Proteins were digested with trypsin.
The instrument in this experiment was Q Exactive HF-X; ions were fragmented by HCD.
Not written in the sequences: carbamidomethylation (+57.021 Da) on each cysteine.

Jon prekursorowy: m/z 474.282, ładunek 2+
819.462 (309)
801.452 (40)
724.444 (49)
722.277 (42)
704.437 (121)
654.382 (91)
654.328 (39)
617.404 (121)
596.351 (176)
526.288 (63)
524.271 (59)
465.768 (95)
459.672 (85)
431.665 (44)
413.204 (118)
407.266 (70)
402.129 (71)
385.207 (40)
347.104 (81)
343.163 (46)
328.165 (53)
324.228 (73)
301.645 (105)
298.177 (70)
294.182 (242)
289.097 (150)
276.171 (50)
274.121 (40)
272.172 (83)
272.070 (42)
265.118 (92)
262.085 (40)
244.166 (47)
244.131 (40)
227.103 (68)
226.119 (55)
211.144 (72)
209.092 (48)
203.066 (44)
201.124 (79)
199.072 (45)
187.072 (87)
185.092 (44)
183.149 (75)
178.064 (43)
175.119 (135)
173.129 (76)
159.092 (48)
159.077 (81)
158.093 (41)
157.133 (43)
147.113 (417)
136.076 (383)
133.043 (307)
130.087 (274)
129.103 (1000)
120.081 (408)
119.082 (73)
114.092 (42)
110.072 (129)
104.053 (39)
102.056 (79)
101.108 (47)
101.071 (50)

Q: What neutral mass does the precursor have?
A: The neutral mass is 946.549 Da, from (m/z − 1.00728) × 2.

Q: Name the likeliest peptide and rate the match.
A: KDSPLLFK
Assignment confidence: near certain, 99%

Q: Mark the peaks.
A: 147.11 = y1, 294.18 = y2, 407.27 = y3, 617.40 = y5, 704.44 = y6, 819.46 = y7, 244.13 = b2, 654.38 = b6, 801.45 = b7, 129.10 = y1-H2O, 130.09 = y1-NH3, 276.17 = y2-H2O, 226.12 = b2-H2O, 227.10 = b2-NH3, 524.27 = b5-NH3, 101.11 = a1, 465.77 = precursor-NH3++, 298.18 = internal SPL, 324.23 = internal PLL, 413.20 = internal DSPL, 120.08 = imm F